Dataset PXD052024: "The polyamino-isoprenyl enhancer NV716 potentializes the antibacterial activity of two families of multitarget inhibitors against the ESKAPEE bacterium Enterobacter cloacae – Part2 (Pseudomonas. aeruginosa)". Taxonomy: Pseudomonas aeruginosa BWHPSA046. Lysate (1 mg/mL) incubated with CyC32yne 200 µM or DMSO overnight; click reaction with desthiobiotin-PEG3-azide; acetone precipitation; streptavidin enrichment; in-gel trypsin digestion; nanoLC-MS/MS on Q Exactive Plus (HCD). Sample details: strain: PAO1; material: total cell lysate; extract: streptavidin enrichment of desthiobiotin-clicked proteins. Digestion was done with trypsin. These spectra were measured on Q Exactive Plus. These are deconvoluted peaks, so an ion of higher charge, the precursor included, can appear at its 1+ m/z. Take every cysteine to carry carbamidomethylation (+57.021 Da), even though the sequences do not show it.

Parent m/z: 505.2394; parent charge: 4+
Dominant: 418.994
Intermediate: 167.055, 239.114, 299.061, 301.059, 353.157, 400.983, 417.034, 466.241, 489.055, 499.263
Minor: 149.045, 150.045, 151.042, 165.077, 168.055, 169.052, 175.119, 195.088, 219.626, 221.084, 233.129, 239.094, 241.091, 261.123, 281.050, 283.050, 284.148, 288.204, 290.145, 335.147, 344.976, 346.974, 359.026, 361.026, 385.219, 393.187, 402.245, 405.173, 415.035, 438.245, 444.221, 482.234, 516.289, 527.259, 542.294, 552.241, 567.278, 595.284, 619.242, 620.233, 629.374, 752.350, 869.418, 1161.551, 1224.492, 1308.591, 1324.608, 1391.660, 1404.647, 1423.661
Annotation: no ion series assigned
Match: not identified
Neutral mass: 2016.928 Da